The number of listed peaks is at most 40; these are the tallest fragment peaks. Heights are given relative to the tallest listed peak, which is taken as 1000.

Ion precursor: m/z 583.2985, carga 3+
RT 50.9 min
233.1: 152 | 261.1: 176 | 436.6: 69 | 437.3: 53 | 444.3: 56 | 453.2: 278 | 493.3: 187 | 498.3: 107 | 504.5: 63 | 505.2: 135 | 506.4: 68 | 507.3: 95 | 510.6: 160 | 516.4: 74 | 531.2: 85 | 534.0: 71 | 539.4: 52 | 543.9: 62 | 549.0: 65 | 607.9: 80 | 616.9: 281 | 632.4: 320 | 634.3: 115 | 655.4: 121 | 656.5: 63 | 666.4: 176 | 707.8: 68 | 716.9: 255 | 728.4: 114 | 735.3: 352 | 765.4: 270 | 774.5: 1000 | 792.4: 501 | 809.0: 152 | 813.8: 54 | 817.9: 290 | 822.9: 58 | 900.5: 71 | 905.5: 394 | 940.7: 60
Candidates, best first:
* LSDTVDRLLTESNER, 99%
Precursor error: -0.6 ppm
Share of listed intensity explained: 49%
Cleavages seen: 8 of 14
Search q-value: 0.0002
Observed mass: 1746.874 Da
Ions assigned: 498.3 b5-H2O or b9-H2O++, 505.2 y4, 507.3 b9++, 516.4 b5, 549.0 b10-H2O++, 607.9 y10-H2O++, 616.9 y10++, 634.3 y5, 716.9 y12++, 735.3 y6, 765.4 y13-H2O++, 774.5 y13++, 809.0 y14-H2O++, 817.9 y14++, 900.5 b8

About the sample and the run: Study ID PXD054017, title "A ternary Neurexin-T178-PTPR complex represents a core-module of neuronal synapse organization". Organisms in this study: Mus musculus and Rattus norvegicus. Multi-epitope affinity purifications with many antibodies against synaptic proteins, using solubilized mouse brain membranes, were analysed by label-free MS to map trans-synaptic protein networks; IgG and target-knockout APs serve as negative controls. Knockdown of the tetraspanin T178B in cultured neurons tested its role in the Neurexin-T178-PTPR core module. Recorded for this sample: material: brain membrane fraction; treatment: affinity purification with anti-NRX1A; method: Orbitrap Elite, CID top10. For digestion, trypsin was used. Fragmentation | CID. Fragment tolerance: 0.5 m/z.